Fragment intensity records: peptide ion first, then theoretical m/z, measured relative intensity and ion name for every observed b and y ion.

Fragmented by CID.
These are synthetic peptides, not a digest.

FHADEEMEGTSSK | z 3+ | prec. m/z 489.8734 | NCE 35
143.071 [3] b(2) 2+
147.113 [2] y(1)
161.092 [1] y(3) 2+
234.145 [4] y(2)
240.127 [1] y(5) 2+
285.135 [4] b(2)
300.624 [3] b(5) 2+
304.648 [12] y(6) 2+
321.177 [8] y(3)
356.172 [16] b(3)
365.146 [21] b(6) 2+
370.168 [31] y(7) 2+
422.225 [14] y(4)
430.666 [70] b(7) 2+
434.689 [16] y(8) 2+
471.199 [100] b(4)
479.246 [74] y(5)
495.187 [7] b(8) 2+
499.211 [9] y(9) 2+
523.698 [14] b(9) 2+
556.724 [7] y(10) 2+
574.222 [15] b(10) 2+
600.241 [16] b(5)
608.289 [63] y(6)
660.772 [9] y(12) 2+
661.254 [12] b(12) 2+
729.284 [40] b(6)
739.329 [13] y(7)
860.324 [18] b(7)
868.372 [1] y(8)
989.367 [1] b(8)

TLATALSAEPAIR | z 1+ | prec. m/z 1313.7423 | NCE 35
456.293 [100] y(4)
458.261 [2] b(5)
571.345 [2] b(6)
585.336 [4] y(5)
656.373 [8] y(6)
658.377 [3] b(7)
729.414 [1] b(8)
743.405 [7] y(7)
856.489 [5] y(8)
858.457 [6] b(9)
927.526 [9] y(9)
955.509 [1] b(10)
1026.547 [1] b(11)
1028.573 [7] y(10)
1099.611 [9] y(11)
1139.631 [3] b(12)
1212.695 [6] y(12)

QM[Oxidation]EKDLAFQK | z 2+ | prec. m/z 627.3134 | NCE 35
275.171 [8] y(2)
276.101 [9] b(2)
303.684 [1] y(5) 2+
361.198 [2] y(6) 2+
405.144 [9] b(3)
416.697 [8] b(7) 2+
422.240 [24] y(3)
425.245 [11] y(7) 2+
489.766 [11] y(8) 2+
490.231 [8] b(8) 2+
493.277 [27] y(4)
533.239 [7] b(4)
554.261 [39] b(9) 2+
563.284 [32] y(9) 2+
606.361 [100] y(5)
648.266 [19] b(5)
721.388 [34] y(6)
761.350 [10] b(6)
832.387 [11] b(7)
849.483 [19] y(7)
978.525 [19] y(8)
979.455 [26] b(8)
1107.514 [21] b(9)
1125.561 [10] y(9)

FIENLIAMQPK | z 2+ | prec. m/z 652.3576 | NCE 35
244.166 [23] y(2)
261.160 [12] b(2)
344.197 [1] y(6) 2+
372.224 [40] y(3)
390.202 [6] b(3)
503.265 [41] y(4)
504.245 [13] b(4)
522.281 [6] y(9) 2+
574.302 [94] y(5)
578.823 [2] y(10) 2+
617.329 [50] b(5)
687.386 [100] y(6)
730.413 [31] b(6)
800.470 [14] y(7)
801.451 [18] b(7)
914.513 [26] y(8)
932.491 [42] b(8)
1043.555 [69] y(9)
1060.550 [40] b(9)
1156.639 [1] y(10)
1157.602 [2] b(10)

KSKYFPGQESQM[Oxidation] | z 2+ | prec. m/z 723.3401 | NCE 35
216.134 [2] b(2)
294.112 [2] y(2)
344.229 [6] b(3)
376.211 [1] b(6) 2+
381.144 [5] y(3)
404.721 [1] b(7) 2+
468.751 [1] b(8) 2+
507.293 [5] b(4)
510.186 [2] y(4)
533.272 [2] b(9) 2+
576.788 [2] b(10) 2+
615.777 [1] y(10) 2+
638.245 [3] y(5)
640.817 [17] b(11) 2+
654.361 [62] b(5)
659.293 [3] y(11) 2+
695.266 [4] y(6)
751.414 [6] b(6)
792.319 [100] y(7)
808.435 [4] b(7)
936.494 [13] b(8)
939.388 [24] y(8)
1065.536 [20] b(9)
1102.451 [5] y(9)
1152.568 [9] b(10)
1230.546 [3] y(10)
1280.627 [7] b(11)
1317.578 [7] y(11)

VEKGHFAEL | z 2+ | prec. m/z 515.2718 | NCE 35
229.118 [12] b(2)
261.145 [4] y(2)
332.182 [4] y(3)
337.169 [1] y(6) 2+
349.685 [1] b(6) 2+
357.213 [2] b(3)
385.203 [6] b(7) 2+
401.216 [16] y(7) 2+
414.235 [2] b(4)
449.725 [100] b(8) 2+
465.738 [8] y(8) 2+
479.250 [8] y(4)
551.294 [14] b(5)
616.309 [2] y(5)
673.330 [10] y(6)
698.362 [12] b(6)
769.399 [22] b(7)
801.425 [25] y(7)
898.442 [5] b(8)
930.468 [4] y(8)

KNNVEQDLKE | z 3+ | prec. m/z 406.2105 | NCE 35
148.060 [23] y(1)
179.098 [1] b(3) 2+
195.123 [1] y(3) 2+
228.632 [10] b(4) 2+
243.145 [4] b(2)
252.637 [4] y(4) 2+
276.155 [16] y(2)
293.153 [74] b(5) 2+
316.666 [48] y(5) 2+
357.182 [59] b(6) 2+
357.188 [59] b(3)
381.187 [16] y(6) 2+
389.239 [36] y(3)
414.696 [10] b(7) 2+
430.722 [4] y(7) 2+
456.257 [60] b(4)
471.238 [14] b(8) 2+
487.743 [9] y(8) 2+
504.266 [63] y(4)
535.285 [100] b(9) 2+
544.765 [11] y(9) 2+
585.299 [37] b(5)
632.325 [81] y(5)
713.358 [2] b(6)
761.368 [5] y(6)
828.385 [1] b(7)
941.469 [6] b(8)

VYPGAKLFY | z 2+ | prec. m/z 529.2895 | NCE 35
182.081 [1] y(1)
263.139 [25] b(2)
329.150 [1] y(2)
360.192 [1] b(3)
398.224 [100] y(7) 2+
417.213 [1] b(4)
438.753 [1] b(8) 2+
442.234 [1] y(3)
479.755 [2] y(8) 2+
488.250 [1] b(5)
570.329 [1] y(4)
616.345 [1] b(6)
641.366 [1] y(5)
698.387 [1] y(6)
729.429 [1] b(7)
795.440 [73] y(7)
876.498 [3] b(8)
958.503 [1] y(8)

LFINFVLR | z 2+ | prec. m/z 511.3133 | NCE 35
175.119 [9] y(1)
261.160 [43] b(2)
288.203 [18] y(2)
324.695 [2] y(5) 2+
374.244 [22] b(3)
381.237 [10] y(6) 2+
387.271 [17] y(3)
454.771 [98] y(7) 2+
534.340 [14] y(4)
635.355 [10] b(5)
648.383 [35] y(5)
734.424 [5] b(6)
761.467 [100] y(6)
847.508 [8] b(7)
908.535 [9] y(7)

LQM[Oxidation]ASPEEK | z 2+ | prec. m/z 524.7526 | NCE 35
147.113 [1] y(1)
242.150 [34] b(2)
276.155 [7] y(2)
389.185 [7] b(3)
404.181 [3] y(7) 2+
405.198 [1] y(3)
460.222 [7] b(4)
468.211 [16] y(8) 2+
502.251 [21] y(4)
547.254 [7] b(5)
589.283 [18] y(5)
644.307 [1] b(6)
660.320 [28] y(6)
773.350 [7] b(7)
807.355 [100] y(7)
902.392 [3] b(8)
935.414 [1] y(8)

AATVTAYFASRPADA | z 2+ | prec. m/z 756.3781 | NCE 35
244.129 [1] b(3)
276.119 [1] y(3)
343.198 [1] b(4)
344.175 [1] y(7) 2+
373.172 [48] y(4)
444.245 [1] b(5)
499.241 [1] y(9) 2+
515.282 [2] b(6)
529.273 [11] y(5)
570.296 [5] b(11) 2+
585.283 [1] y(11) 2+
616.305 [10] y(6)
634.817 [2] y(12) 2+
678.346 [4] b(7)
685.341 [6] y(13) 2+
687.342 [6] y(7)
711.854 [32] b(14) 2+
825.414 [2] b(8)
834.410 [7] y(8)
896.451 [3] b(9)
983.483 [5] b(10)
997.474 [6] y(9)
1068.511 [3] y(10)
1139.584 [100] b(11)
1169.559 [2] y(11)
1236.637 [1] b(12)
1268.627 [1] y(12)
1307.674 [1] b(13)
1369.675 [1] y(13)

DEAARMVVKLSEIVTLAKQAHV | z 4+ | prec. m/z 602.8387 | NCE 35
194.783 [1] y(5) 3+
218.462 [1] y(6) 3+
245.077 [11] b(2)
255.145 [12] y(2)
256.157 [2] y(7) 3+
272.130 [1] b(5) 2+
291.672 [3] y(5) 2+
316.114 [5] b(3)
326.182 [7] y(3)
327.190 [7] y(6) 2+
334.180 [2] b(9) 3+
371.874 [3] b(10) 3+
383.732 [14] y(7) 2+
387.151 [5] b(4)
387.184 [5] b(7) 2+
432.582 [1] y(12) 3+
434.256 [24] y(8) 2+
454.241 [13] y(4)
470.277 [4] y(13) 3+
481.594 [3] b(13) 3+
483.790 [19] y(9) 2+
500.766 [7] b(9) 2+
512.975 [24] y(14) 3+
540.332 [20] y(10) 2+
543.252 [22] b(5)
545.998 [20] y(15) 3+
548.299 [54] b(15) 3+
557.308 [46] b(10) 2+
582.336 [45] y(5)
585.994 [15] b(16) 3+
604.854 [1] y(11) 2+
609.673 [2] b(17) 3+
622.701 [2] y(17) 3+
648.370 [57] y(12) 2+
652.371 [7] b(18) 3+
653.373 [58] y(6)
665.345 [23] b(12) 2+
674.293 [18] b(6)
695.057 [12] b(19) 3+
698.414 [18] y(19) 3+
704.912 [77] y(13) 2+
718.737 [33] b(20) 3+
722.093 [79] y(20) 3+
764.423 [38] b(21) 3+
765.107 [28] y(21) 3+
766.457 [32] y(7)
768.959 [51] y(14) 2+
771.421 [37] b(14) 2+
773.361 [49] b(7)
818.493 [17] y(15) 2+
821.945 [24] b(15) 2+
867.505 [41] y(8)
872.429 [100] b(8)
878.487 [8] b(16) 2+
914.006 [11] b(17) 2+
933.548 [1] y(17) 2+
966.573 [9] y(9)
978.053 [7] b(18) 2+
1000.524 [15] b(9)
1011.598 [1] y(18) 2+
1077.601 [2] b(20) 2+
1079.657 [2] y(10)
1082.635 [1] y(20) 2+
1113.609 [2] b(10)
1200.641 [1] b(11)
1208.700 [1] y(11)
1295.732 [1] y(12)
1329.683 [1] b(12)
1408.816 [1] y(13)
1442.767 [1] b(13)
1541.836 [1] b(14)
1642.883 [1] b(15)